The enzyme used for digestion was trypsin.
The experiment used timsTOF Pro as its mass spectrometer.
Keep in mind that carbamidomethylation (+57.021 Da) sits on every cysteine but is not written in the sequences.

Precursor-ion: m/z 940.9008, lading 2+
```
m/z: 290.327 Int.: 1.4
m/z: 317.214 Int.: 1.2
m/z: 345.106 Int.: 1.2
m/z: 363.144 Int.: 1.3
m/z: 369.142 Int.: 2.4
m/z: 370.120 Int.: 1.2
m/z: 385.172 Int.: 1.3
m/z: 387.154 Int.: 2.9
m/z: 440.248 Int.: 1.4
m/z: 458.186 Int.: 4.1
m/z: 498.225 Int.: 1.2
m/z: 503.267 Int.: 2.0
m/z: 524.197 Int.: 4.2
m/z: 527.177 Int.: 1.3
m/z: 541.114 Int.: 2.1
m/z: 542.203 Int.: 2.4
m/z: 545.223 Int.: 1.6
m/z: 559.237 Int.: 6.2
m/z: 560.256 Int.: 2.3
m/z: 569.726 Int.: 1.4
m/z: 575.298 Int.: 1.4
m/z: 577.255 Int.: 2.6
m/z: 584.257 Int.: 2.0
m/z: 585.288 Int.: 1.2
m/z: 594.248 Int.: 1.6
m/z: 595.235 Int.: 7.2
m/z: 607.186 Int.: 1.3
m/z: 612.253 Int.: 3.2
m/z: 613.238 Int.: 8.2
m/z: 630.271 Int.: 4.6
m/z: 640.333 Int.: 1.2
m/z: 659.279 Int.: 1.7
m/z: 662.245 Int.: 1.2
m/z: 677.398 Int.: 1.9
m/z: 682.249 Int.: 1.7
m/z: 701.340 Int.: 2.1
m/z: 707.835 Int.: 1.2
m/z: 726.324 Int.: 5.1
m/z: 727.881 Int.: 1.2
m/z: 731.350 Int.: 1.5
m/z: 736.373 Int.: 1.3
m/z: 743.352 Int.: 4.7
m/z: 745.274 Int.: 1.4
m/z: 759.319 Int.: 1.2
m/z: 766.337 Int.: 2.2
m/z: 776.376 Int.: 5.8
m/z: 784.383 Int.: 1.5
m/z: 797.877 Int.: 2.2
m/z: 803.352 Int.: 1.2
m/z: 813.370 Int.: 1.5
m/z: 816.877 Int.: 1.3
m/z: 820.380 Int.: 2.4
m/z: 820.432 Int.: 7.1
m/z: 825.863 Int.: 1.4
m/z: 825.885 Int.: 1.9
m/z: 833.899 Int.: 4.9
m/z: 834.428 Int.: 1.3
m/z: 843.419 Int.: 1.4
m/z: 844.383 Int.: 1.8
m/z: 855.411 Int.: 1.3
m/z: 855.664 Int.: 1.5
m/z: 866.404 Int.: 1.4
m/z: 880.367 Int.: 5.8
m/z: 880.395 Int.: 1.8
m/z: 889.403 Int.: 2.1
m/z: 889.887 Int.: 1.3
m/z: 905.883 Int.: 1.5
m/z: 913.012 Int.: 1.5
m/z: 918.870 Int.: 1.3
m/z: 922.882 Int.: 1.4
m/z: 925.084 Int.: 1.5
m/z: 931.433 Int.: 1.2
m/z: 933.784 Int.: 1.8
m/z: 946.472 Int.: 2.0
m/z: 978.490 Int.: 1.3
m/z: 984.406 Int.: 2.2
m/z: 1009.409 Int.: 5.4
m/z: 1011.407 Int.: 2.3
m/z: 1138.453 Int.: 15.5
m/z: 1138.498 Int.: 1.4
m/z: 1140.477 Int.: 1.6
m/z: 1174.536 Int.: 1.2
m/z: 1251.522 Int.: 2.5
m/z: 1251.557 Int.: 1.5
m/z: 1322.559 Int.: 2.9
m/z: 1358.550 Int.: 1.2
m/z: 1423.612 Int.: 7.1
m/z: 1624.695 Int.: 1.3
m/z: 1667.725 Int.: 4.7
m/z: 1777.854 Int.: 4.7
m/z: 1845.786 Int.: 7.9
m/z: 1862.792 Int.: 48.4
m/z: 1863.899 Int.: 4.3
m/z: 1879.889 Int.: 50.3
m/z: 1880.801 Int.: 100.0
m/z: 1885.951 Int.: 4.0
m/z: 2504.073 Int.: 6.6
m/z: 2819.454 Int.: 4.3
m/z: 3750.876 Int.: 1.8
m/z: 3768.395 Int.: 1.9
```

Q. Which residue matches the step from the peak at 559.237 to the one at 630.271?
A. The difference is 71.034, which corresponds to alanine (A), residue mass 71.037.

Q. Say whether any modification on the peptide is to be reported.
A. No, nothing to report.

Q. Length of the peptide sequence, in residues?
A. It has 16 residues.

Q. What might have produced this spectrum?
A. QEEATALEEDSTDWEK
ID confidence: 0.99

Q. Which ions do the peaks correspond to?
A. 369.142 b3-18; 370.120 b3-17; 387.154 b3; 458.186 b4; 542.203 b5-17; 559.237 b5; 569.726 y9^2; 577.255 y4; 612.253 b6-18; 613.238 b6-17; 630.271 b6; 726.324 b7-17; 743.352 b7; 803.352 y14-18^2; 880.367 y7; 984.406 b9-17; 1009.409 y8; 1138.453 y9; 1251.522 y10; 1322.559 y11; 1423.612 y12; 1880.801 precursor

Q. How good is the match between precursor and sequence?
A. Calc. m/z 940.9052, error -4.7 ppm.

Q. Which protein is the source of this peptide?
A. Synapse-associated protein 1 (Syap1, Q9D5V6), residues 317 to 332.